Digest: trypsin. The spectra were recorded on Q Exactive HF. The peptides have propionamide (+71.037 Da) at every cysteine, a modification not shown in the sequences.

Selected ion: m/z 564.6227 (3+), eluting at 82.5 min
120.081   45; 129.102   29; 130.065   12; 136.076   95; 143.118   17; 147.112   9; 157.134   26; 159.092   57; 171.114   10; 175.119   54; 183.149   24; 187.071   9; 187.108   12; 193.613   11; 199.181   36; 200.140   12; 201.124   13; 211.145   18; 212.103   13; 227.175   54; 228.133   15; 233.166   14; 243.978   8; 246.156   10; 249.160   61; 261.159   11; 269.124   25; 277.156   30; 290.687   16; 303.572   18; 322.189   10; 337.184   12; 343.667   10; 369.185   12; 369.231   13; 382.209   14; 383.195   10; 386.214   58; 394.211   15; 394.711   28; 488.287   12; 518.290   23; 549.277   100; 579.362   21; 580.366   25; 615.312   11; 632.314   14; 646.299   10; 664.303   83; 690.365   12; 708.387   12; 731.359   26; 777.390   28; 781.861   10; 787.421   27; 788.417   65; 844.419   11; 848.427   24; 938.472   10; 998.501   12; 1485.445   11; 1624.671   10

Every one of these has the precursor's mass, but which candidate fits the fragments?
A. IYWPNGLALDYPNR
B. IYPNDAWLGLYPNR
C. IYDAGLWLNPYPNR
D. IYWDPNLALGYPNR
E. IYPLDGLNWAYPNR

IYWPNGLALDYPNR, option A. How many b and y ions does each candidate match? 11 for A, 5 for B, 5 for C, 6 for D and 5 for E.

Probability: 0.99
Annotation: 175.119 y1 | 386.214 y3 | 193.613 y3++ | 549.277 y4 | 664.303 y5 | 777.390 y6 | 848.427 y7 | 615.312 y11++ | 277.156 b2 | 731.359 b6 | 844.419 b7 | 369.185 y3-NH3 | 646.299 y5-H2O | 249.160 a2 | 143.118 internal GL-CO | 171.114 internal GL | 212.103 internal PN | 269.124 internal PNG | 382.209 internal PNGL | 136.076 imm(Y) | 159.092 imm(W)